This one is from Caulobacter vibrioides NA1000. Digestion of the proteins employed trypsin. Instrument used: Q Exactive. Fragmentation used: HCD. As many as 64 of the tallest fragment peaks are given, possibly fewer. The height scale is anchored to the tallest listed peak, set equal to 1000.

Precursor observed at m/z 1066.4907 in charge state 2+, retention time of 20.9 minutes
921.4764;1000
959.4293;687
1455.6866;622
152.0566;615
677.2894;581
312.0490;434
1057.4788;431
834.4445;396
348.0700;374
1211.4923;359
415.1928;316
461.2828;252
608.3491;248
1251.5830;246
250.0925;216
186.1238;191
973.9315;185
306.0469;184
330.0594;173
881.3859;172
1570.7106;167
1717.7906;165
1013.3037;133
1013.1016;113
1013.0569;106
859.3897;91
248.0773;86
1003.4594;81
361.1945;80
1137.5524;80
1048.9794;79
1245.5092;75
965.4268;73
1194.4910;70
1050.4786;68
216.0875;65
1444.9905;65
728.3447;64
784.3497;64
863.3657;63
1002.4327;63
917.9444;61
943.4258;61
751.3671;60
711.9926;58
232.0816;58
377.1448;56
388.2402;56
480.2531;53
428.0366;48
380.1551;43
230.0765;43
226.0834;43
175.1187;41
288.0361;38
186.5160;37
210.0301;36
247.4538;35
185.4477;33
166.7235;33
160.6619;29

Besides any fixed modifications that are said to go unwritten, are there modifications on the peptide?
No modifications to list.

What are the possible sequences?
1) GKNDFDGFNTDSPEFGRTK (confidence 0.99)

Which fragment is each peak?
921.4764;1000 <y8>
959.4293;687 <n/a>
1455.6866;622 <y13>
152.0566;615 <n/a>
677.2894;581 <b6>
312.0490;434 <n/a>
1057.4788;431 <parent-H2O++>
834.4445;396 <y7>
348.0700;374 <n/a>
1211.4923;359 <b11>
415.1928;316 <b4>
461.2828;252 <y4>
608.3491;248 <y5>
1251.5830;246 <y11>
250.0925;216 <n/a>
186.1238;191 <b2>
973.9315;185 <y17++>
306.0469;184 <n/a>
330.0594;173 <n/a>
881.3859;172 <b8>
1570.7106;167 <y14>
1717.7906;165 <y15>
1013.3037;133 <n/a>
1013.1016;113 <n/a>
1013.0569;106 <n/a>
859.3897;91 <y15++>
248.0773;86 <n/a>
1003.4594;81 <n/a>
361.1945;80 <internal FGR>
1137.5524;80 <y10>
1048.9794;79 <n/a>
1245.5092;75 <n/a>
965.4268;73 <y17-NH3++>
1194.4910;70 <n/a>
1050.4786;68 <n/a>
216.0875;65 <n/a>
1444.9905;65 <n/a>
728.3447;64 <y13++>
784.3497;64 <n/a>
863.3657;63 <b8-H2O>
1002.4327;63 <n/a>
917.9444;61 <n/a>
943.4258;61 <n/a>
751.3671;60 <n/a>
711.9926;58 <n/a>
232.0816;58 <n/a>
377.1448;56 <internal NDF>
388.2402;56 <n/a>
480.2531;53 <n/a>
428.0366;48 <n/a>
380.1551;43 <n/a>
230.0765;43 <internal ND>
226.0834;43 <n/a>
175.1187;41 <n/a>
288.0361;38 <n/a>
186.5160;37 <n/a>
210.0301;36 <n/a>
247.4538;35 <n/a>
185.4477;33 <n/a>
166.7235;33 <n/a>
160.6619;29 <n/a>

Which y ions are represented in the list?
y4, y5, y7, y8, y10, y11, y13, y14, y15 and y17.

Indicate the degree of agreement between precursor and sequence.
With a calculated m/z of 1066.4876, the error comes to +2.9 ppm.

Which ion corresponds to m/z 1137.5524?
The identity of the m/z 1137.5524 peak is y10: the last 10 residues (TDSPEFGRTK), charge 1+.